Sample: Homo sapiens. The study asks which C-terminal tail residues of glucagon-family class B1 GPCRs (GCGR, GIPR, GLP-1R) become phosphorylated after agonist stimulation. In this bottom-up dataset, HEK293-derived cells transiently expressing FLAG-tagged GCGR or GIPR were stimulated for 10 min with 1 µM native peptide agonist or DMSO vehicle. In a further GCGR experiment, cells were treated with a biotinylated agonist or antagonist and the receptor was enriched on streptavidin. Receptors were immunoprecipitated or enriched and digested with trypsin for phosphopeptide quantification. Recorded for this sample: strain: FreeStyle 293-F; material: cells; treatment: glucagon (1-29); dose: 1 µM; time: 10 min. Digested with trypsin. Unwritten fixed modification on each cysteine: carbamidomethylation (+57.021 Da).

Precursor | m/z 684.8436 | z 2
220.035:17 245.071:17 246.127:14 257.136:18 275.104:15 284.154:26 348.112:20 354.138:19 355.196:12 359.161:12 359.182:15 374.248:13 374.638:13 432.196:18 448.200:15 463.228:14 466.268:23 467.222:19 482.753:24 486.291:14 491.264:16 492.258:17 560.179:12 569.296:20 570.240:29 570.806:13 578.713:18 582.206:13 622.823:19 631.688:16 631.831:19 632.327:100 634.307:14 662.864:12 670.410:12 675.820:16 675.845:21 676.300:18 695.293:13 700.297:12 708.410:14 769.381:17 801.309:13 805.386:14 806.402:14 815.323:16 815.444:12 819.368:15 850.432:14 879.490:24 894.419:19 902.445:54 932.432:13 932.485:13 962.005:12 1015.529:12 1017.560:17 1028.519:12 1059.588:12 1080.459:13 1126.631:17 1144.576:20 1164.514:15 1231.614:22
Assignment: HSELPVLSDSER, 70%
Peak annotations:
354.138,b3
467.222,b4
675.845,p-H2O(2+)
805.386,y7
902.445,y8
1015.529,y9
1144.576,y10
1231.614,y11